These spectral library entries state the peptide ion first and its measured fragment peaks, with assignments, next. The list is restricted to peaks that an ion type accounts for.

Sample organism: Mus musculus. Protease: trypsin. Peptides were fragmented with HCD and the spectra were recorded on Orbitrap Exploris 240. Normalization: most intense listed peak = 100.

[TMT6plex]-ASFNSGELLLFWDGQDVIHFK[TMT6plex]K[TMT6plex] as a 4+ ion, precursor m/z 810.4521
110.07	8	immonium H
120.08	21	immonium F
159.09	16	immonium W
187.07	5	GE internal
199.18	5	LL-CO internal
227.18	6	LL internal
230.17	15	cleaved tag
233.16	4	LF-CO internal
261.16	2	LF internal
274.10	4	SGE internal
301.11	4	DGQ internal
301.21	2	b1+
306.16	4	FW-CO internal
334.15	3	FW internal
376.28	12	y1+
388.24	3	b2+
416.14	4	DGQD internal
440.80	6	y3++
449.18	2	FWD internal
509.33	21	y4++
535.31	8	b3+
565.88	12	y5++
611.01	2	y11+++
615.41	17	y6++
649.35	16	b4+
672.92	11	y7++
728.44	2	y8-NH3++
733.53	11	y2+
736.38	11	b5+
736.95	4	y8++
756.95	2	y9-NH3++
765.46	39	y9++
776.38	2	b6-NH3+
793.40	16	b6+
813.97	2	y10-H2O++
814.47	4	y10-NH3++
822.98	30	y10++
880.60	16	y3+
894.45	8	a7+
905.42	3	b7-NH3+
907.50	3	y11-NH3++
916.02	33	y11++
922.45	100	b7+
980.54	2	y12-H2O++
989.55	27	y12++
1007.53	4	a8+
1017.66	21	y4+
1035.53	52	b8+
1046.09	11	y13++
1102.63	2	y14++
1120.62	2	a9+
1130.74	8	y5+
1148.61	20	b9+
1229.82	2	y6+
1261.70	7	b10+
1344.84	4	y7+
1408.76	2	b11+
P(correct): 99%